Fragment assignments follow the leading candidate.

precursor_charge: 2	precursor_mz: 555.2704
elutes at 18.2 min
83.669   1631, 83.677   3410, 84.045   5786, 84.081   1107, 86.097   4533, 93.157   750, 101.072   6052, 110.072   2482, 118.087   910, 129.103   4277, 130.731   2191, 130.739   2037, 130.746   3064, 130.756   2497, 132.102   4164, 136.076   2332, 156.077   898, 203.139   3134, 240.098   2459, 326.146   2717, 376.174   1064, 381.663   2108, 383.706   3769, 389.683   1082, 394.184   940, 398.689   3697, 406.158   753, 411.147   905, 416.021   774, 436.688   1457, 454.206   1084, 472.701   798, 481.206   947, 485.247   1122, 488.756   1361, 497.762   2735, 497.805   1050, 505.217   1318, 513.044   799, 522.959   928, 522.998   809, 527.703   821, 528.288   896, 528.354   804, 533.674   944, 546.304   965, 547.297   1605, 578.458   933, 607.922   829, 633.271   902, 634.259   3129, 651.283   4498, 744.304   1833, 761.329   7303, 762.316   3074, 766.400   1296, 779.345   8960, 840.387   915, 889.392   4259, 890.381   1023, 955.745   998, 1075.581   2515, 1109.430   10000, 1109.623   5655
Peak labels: 132.102 -> y1 +L; 203.139 -> y2 +A; 394.184 -> b3 +QQH; 651.283 -> b5 +QE; 326.146 -> b5++; 779.345 -> b6 +Q; 454.206 -> b7++ +Q; 240.098 -> b2-NH3; 376.174 -> b3-H2O; 505.217 -> b4-NH3; 633.271 -> b5-H2O; 634.259 -> b5-NH3; 761.329 -> b6-H2O; 762.316 -> b6-NH3; 381.663 -> b6-NH3++; 889.392 -> b7-H2O; 890.381 -> b7-NH3; 481.206 -> b8-NH3++; 101.072 -> a1; 84.045 -> imm(E-H2O); 86.097 -> imm(L/I); 110.072 -> imm(H)
Peptide call: QQHQEQQAL 0.99
Mods: none | Theoretical neutral mass: 1108.5261 Da | Precursor error: +0.1 ppm | Matched intensity: 48% | Cleavages seen: 5 of 8 | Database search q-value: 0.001 | Order not shown by the fragments: Q1-H3, Q4-E5

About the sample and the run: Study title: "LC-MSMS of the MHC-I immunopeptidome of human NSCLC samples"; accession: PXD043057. This one is from Homo sapiens. Sample conditions: material: lung tumor tissue; clinical group: non-small cell lung carcinoma; extract: MHC class I immunoprecipitation (W6/32), eluted peptides. The peptides were analyzed without enzymatic digestion. The peptides were measured on orbitrap.